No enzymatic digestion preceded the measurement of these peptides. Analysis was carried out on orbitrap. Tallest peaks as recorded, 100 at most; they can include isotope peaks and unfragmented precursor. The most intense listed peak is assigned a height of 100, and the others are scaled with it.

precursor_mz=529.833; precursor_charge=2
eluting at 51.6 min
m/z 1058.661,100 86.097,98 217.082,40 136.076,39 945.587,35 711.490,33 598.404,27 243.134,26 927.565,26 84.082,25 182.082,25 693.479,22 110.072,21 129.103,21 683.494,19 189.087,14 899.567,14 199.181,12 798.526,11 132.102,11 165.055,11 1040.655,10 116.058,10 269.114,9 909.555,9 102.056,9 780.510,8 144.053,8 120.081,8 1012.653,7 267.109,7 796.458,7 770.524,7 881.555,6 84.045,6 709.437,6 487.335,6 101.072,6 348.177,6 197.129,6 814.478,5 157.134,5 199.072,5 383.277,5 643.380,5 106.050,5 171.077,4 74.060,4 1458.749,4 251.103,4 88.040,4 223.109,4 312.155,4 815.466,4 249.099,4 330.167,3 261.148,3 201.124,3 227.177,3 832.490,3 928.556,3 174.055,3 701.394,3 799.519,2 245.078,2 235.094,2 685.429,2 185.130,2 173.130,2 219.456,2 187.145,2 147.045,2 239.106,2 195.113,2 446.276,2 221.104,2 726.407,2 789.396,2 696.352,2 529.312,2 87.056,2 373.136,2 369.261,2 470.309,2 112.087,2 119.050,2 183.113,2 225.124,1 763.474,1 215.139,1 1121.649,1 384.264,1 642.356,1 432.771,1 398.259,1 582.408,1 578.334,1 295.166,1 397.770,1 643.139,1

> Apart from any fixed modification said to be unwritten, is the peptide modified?
No, none to report.

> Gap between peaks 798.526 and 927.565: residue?
Gap 129.039: glutamate (E), residue mass 129.043.

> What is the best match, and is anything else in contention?
LLRSKISEL
Est. probability: 0.99
Competing matches: none in contention

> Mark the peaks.
1058.661	p
86.097	imm(L/I)
711.490	b6
598.404	b5
243.134	y2-H2O
927.565	b8
84.082	imm(K-NH3)
693.479	b6-H2O
683.494	a6
899.567	a8
199.181	a2
798.526	b7
132.102	y1
909.555	b8-H2O
102.056	imm(E)
780.510	b7-H2O
770.524	a7
84.045	imm(E-H2O)
348.177	y3
814.478	y7-H2O
383.277	b3
815.466	y7-NH3
330.167	y3-H2O
261.148	y2
227.177	b2
832.490	y7
928.556	y8-NH3
470.309	b4
112.087	imm(R-NH3)

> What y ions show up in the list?
y1, y2, y3 and y7.